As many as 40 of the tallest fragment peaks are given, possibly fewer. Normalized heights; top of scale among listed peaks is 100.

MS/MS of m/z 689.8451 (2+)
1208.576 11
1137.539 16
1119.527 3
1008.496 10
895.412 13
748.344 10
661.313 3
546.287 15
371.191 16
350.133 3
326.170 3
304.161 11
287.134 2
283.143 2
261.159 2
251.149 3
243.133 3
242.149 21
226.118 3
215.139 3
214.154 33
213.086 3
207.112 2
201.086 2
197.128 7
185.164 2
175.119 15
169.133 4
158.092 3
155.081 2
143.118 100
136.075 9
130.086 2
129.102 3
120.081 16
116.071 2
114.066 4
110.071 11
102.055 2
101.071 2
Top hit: [+57.0215]-IAELFSDLEER (85%)
PTMs: carbamidomethylation on the N-terminus; Elemental formula: C60H95N15O22; Monoisotopic mass: 1377.6776 Da; Mass error: -1.4 ppm; Taxon: Rattus norvegicus; Measured neutral mass: 1377.676 Da; Residues whose order the peaks leave open: L8-E9
Fragment assignments:
- y1, 175.119
- y2, 304.161
- y4, 546.287
- y5, 661.313
- y6, 748.344
- y7, 895.412
- y8, 1008.496
- y9, 1137.539
- y10, 1208.576
- b2, 242.149
- b3, 371.191
- y1-NH3, 158.092
- y2-NH3, 287.134
- y9-H2O, 1119.527
- a1, 143.118
- a2, 214.154
- AE internal, 201.086
- EL-CO internal, 215.139
- EL internal, 243.133
- LF internal, 261.159
- FSD internal, 350.133
- immonium E, 102.055
- immonium F, 120.081

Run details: Organism: Rattus norvegicus. Recorded for this sample: method: nanoLC-MS/MS, data-dependent acquisition, label-free. The peptides result from digestion with trypsin.